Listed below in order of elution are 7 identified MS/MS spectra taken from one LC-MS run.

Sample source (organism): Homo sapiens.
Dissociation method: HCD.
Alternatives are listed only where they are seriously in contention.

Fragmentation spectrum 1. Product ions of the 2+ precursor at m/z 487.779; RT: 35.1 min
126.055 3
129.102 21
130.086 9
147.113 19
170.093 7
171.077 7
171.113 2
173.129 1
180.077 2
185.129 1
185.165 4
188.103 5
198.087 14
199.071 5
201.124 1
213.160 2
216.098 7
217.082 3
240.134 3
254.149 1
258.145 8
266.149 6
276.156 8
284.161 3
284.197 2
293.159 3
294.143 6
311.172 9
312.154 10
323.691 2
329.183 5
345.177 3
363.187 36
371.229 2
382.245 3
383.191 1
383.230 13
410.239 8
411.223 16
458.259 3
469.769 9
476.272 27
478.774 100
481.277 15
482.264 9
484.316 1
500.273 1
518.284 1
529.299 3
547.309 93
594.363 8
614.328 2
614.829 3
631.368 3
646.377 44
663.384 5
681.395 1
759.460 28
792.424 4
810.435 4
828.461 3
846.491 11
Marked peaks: 147.113 = y1+, 276.156 = y2+, 363.187 = y3+, 476.272 = y4+, 547.309 = y5+, 646.377 = y6+, 323.691 = y6++, 759.460 = y7+, 846.491 = y8+, 216.098 = b2+, 329.183 = b3+, 129.102 = y1-H2O+, 130.086 = y1-NH3+, 258.145 = y2-H2O+, 345.177 = y3-H2O+, 458.259 = y4-H2O+, 529.299 = y5-H2O+, 371.229 = y7-H2O++, 198.087 = b2-H2O+, 199.071 = b2-NH3+, 311.172 = b3-H2O+, 312.154 = b3-NH3+, 410.239 = b4-H2O+, 411.223 = b4-NH3+, 481.277 = b5-H2O+, 482.264 = b5-NH3+, 594.363 = b6-H2O+, 681.395 = b7-H2O+, 810.435 = b8-H2O+, 188.103 = a2+, 478.774 = precursor-H2O++, 171.113 = int. VA, 173.129 = int. SL-CO, 185.129 = int. AL, 185.165 = int. LV-CO, 201.124 = int. SL, 213.160 = int. LV, 217.082 = int. SE, 284.197 = int. LVA
Putative IDs:
* QSLVALSEK, 99%
Molecular formula: C42H75N11O15 | Precursor neutral mass: 973.543 Da

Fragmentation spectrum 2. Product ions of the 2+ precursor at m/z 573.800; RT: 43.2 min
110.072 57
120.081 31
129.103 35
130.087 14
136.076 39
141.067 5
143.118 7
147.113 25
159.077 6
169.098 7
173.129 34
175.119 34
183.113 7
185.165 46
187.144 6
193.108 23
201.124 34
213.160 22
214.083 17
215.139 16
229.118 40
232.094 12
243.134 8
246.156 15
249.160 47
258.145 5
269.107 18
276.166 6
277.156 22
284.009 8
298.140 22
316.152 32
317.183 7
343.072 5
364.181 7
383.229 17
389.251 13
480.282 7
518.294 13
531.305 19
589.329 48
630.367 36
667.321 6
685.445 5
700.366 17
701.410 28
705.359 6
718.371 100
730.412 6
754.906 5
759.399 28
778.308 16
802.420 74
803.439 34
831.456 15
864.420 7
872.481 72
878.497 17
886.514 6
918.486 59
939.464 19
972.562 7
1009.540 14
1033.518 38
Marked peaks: 175.119 = y1+, 276.166 = y2+, 389.251 = y3+, 518.294 = y4+, 589.329 = y5+, 718.371 = y6+, 831.456 = y7+, 918.486 = y8+, 1033.518 = y9+, 229.118 = b2+, 316.152 = b3+, 700.366 = y6-H2O+, 298.140 = b3-H2O+, 201.124 = a2+
Putative IDs:
* LDSIEAELTR, 90%
Molecular formula: C48H83N13O19 | Precursor neutral mass: 1145.585 Da

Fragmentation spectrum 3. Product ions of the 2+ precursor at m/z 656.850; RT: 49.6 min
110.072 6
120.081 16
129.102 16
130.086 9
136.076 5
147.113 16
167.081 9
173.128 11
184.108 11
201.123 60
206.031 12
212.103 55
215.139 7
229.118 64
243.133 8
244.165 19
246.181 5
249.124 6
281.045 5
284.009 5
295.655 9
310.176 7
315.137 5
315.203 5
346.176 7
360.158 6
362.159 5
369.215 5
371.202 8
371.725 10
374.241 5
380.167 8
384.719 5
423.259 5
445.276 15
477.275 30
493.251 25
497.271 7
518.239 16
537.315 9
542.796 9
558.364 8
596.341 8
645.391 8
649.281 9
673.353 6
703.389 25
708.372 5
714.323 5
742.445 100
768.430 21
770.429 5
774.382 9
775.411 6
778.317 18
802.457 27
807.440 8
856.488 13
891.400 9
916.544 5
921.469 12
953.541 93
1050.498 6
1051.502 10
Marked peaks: 147.113 = y1+, 246.181 = y2+, 374.241 = y3+, 445.276 = y4+, 558.364 = y5+, 645.391 = y6+, 742.445 = y7+, 371.725 = y7++, 856.488 = y8+, 953.541 = y9+, 477.275 = y9++, 542.796 = y10++, 229.118 = b2+, 360.158 = b3+, 129.102 = y1-H2O+, 130.086 = y1-NH3+, 1050.498 = b10-NH3+, 201.123 = a2+, 184.108 = int. PN-CO, 212.103 = int. PN, 369.215 = int. PSLA, 497.271 = int. PSLAQ, 596.341 = int. PSLAQV
Putative IDs:
* DLMPNPSLAQVK, 99%
Molecular formula: C57H97N15O18S | Precursor neutral mass: 1311.685 Da

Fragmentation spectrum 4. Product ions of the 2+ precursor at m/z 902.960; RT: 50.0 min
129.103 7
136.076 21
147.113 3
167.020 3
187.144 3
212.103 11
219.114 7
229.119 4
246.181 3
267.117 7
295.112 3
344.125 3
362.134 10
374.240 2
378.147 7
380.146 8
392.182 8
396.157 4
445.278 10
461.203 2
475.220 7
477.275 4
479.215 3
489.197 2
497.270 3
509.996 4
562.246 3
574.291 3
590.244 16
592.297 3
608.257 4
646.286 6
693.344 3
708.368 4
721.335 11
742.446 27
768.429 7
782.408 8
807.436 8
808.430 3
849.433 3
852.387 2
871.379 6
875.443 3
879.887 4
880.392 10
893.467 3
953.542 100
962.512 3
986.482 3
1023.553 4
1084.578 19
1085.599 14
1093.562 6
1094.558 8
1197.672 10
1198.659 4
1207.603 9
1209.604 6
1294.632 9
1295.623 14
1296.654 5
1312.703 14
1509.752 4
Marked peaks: 147.113 = y1+, 246.181 = y2+, 374.240 = y3+, 445.278 = y4+, 742.446 = y7+, 953.542 = y9+, 477.275 = y9++, 1084.578 = y10+, 1197.672 = y11+, 1312.703 = y12+, 380.146 = b3+, 608.257 = b5+, 721.335 = b6+, 852.387 = b7+, 129.103 = y1-H2O+, 362.134 = b3-H2O+, 475.220 = b4-H2O+, 590.244 = b5-H2O+, 693.344 = a6+, 212.103 = int. PN, 229.119 = int. LD, 392.182 = int. YLD, 479.215 = int. SYLD, 497.270 = int. PSLAQ, 136.076 = Imm-Y
Putative IDs:
* ESYLDLMPNPSLAQVK, 99%
Molecular formula: C80H129N19O26S | Precursor neutral mass: 1803.905 Da

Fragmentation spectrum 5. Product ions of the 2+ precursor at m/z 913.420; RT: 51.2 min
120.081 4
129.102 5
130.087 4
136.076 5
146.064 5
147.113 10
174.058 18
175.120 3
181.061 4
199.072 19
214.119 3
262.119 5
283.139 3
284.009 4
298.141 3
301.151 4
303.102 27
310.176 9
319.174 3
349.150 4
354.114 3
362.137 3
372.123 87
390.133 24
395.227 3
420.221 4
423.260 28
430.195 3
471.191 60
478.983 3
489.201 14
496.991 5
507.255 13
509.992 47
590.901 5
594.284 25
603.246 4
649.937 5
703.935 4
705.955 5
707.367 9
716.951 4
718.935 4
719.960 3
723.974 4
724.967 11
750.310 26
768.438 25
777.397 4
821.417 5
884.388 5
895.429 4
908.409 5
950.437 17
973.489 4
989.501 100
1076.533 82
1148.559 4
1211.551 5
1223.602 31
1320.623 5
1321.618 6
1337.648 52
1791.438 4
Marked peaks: 175.120 = y1+, 319.174 = y3+, 420.221 = y4+, 507.255 = y5+, 594.284 = y6+, 707.367 = y7+, 821.417 = y8+, 989.501 = y10+, 1076.533 = y11+, 1223.602 = y12+, 1337.648 = y13+, 174.058 = b1+, 303.102 = b2+, 390.133 = b3+, 489.201 = b4+, 603.246 = b5+, 750.310 = b6+, 1320.623 = y13-NH3+, 372.123 = b3-H2O+, 471.191 = b4-H2O+, 146.064 = a1+, 362.137 = a3+, 214.119 = int. VN, 262.119 = int. NF, 283.139 = int. PAN, 301.151 = int. SVN, 349.150 = int. NFS, 430.195 = int. ESVN, 120.081 = Imm-F, 1321.618 = y13-NH3+ M+1
Putative IDs:
* [Acetyl]-MESVNFSPANLSSTGSR, 99%
Molecular formula: C75H120N22O29S | Precursor neutral mass: 1824.825 Da

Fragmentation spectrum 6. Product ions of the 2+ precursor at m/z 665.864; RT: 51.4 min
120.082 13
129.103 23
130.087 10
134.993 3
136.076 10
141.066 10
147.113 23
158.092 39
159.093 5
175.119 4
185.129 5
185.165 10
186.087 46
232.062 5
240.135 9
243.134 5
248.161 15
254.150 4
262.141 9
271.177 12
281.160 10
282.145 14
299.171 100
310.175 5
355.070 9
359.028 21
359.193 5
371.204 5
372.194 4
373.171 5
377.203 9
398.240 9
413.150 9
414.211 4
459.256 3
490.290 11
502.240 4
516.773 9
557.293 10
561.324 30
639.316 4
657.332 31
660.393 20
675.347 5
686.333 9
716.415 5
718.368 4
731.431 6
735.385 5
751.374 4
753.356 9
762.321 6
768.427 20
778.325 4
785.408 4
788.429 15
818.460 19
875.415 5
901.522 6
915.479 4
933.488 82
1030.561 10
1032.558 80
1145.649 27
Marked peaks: 147.113 = y1+, 248.161 = y2+, 377.203 = y3+, 490.290 = y4+, 561.324 = y5+, 660.393 = y6+, 731.431 = y7+, 818.460 = y8+, 933.488 = y9+, 1032.558 = y10+, 1145.649 = y11+, 186.087 = b2+, 299.171 = b3+, 398.240 = b4+, 129.103 = y1-H2O+, 130.087 = y1-NH3+, 359.193 = y3-H2O+, 915.479 = y9-H2O+, 281.160 = b3-H2O+, 282.145 = b3-NH3+, 158.092 = a2+, 271.177 = a3+, 185.129 = int. AL, 243.134 = int. LE, 373.171 = int. VDSA
Putative IDs:
* NALVDSAVALETK, 99%
Molecular formula: C57H99N15O21 | Precursor neutral mass: 1329.713 Da

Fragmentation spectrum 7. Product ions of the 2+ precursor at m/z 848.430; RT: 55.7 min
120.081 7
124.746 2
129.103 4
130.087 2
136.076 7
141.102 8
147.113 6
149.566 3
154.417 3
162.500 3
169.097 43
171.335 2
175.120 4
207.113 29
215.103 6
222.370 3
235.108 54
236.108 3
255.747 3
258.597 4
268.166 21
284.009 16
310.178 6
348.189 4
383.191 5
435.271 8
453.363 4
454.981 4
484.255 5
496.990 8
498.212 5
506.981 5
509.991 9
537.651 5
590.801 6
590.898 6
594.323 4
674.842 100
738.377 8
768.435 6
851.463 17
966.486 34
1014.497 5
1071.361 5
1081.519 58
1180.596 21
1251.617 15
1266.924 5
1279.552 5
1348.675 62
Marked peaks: 175.120 = y1+, 435.271 = y3+, 738.377 = y6+, 851.463 = y7+, 966.486 = y8+, 1081.519 = y9+, 1180.596 = y10+, 590.801 = y10++, 1251.617 = y11+, 1348.675 = y12+, 674.842 = y12++, 235.108 = b2+, 348.189 = b3+, 207.113 = a2+, 141.102 = int. PA-CO, 169.097 = int. PA, 215.103 = int. VN[Deamidated], 268.166 = int. PAV, 383.191 = int. PAVN[Deamidated], 120.081 = Imm-F
Putative IDs:
* SFIPAVN[Deamidated]DLTSDLFR, 99%
Molecular formula: C77H118N18O25 | Precursor neutral mass: 1694.845 Da